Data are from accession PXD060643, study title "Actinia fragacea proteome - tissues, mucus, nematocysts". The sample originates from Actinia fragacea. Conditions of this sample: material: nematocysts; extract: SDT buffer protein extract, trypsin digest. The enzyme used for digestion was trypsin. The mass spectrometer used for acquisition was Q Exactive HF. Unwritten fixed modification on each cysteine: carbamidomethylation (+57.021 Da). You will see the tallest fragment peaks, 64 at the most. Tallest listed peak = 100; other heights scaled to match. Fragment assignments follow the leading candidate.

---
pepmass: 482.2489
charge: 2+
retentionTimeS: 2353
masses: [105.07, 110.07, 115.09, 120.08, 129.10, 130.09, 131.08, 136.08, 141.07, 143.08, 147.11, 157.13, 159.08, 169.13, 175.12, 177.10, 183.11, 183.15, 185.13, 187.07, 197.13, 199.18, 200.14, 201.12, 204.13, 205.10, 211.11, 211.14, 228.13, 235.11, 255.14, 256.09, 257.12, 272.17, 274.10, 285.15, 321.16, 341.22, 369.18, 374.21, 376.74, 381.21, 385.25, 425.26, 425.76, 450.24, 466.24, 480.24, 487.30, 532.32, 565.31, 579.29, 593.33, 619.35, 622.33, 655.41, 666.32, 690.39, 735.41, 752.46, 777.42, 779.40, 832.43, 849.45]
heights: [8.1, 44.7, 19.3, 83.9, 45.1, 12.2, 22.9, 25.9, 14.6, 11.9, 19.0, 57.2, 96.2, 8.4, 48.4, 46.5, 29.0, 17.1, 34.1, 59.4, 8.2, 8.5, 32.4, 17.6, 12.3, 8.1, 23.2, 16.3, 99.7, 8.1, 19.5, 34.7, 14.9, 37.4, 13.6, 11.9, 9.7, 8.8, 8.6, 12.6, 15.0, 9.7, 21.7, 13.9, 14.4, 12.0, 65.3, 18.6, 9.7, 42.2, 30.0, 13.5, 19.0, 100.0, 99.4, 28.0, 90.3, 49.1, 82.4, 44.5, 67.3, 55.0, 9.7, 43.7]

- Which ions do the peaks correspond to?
  175.12  y1+ +R
272.17  y2+ +P
385.25  y3+ +I
532.32  y4+ +F
619.35  y5+ +S
690.39  y6+ +A
777.42  y7+ +S
187.07  b2+ +DA
274.10  b3+ +S
255.14  y2-NH3+
256.09  b3-H2O+
159.08  a2+
120.08  Imm-F

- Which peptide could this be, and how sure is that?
    DASASFIPR, probability 99%
Apparently also in the isolation window: INLGVGAYR, 2+, precursor 481.78. Ions: b2+ 228.13, b3+ 341.22, y4+ 466.24, y5+ 565.31, y6+ 622.33, y7+ 735.41, y8+ 849.45